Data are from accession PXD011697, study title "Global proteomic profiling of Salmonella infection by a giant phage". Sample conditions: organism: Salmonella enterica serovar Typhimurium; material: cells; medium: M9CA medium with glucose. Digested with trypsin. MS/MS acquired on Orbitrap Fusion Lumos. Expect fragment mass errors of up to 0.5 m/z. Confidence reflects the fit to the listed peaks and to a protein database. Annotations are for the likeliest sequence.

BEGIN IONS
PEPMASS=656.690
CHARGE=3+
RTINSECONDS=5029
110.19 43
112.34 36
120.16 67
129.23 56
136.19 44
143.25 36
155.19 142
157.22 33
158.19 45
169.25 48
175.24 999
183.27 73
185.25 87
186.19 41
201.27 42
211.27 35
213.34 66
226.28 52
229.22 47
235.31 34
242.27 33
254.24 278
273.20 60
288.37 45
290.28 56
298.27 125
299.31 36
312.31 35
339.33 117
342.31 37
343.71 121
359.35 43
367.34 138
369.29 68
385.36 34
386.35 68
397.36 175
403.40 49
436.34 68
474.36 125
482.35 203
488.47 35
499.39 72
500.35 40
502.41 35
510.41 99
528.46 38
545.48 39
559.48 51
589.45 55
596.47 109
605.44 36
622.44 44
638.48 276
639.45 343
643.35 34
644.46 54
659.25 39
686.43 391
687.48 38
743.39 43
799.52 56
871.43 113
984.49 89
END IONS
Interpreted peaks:
175.24  y1 +R
288.37  y2 +L
474.36  y4 +VS
589.45  y5 +D
686.43  y6 +P
343.71  y6(2+)
799.52  y7 +I
213.34  b2 +LV
342.31  b3 +E
502.41  b4 +C[Carbamidomethyl]
743.39  b6 +LQ
871.43  b7 +Q
185.25  a2
984.49  y9 or b8
687.48  y6+i
First choice: LVEC[Carbamidomethyl]LQQLGQIPDVSLR (confidence 99%)
Chemical formula: C85H146N24O27S | Monoisotopic mass: 1967.0510 Da | Intensity explained: 38% | Backbone bonds with an ion: 11 of 16 | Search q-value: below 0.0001 | Residues the ladder does not order: L1-V2, L5-Q6, L8-Q10, V14-S15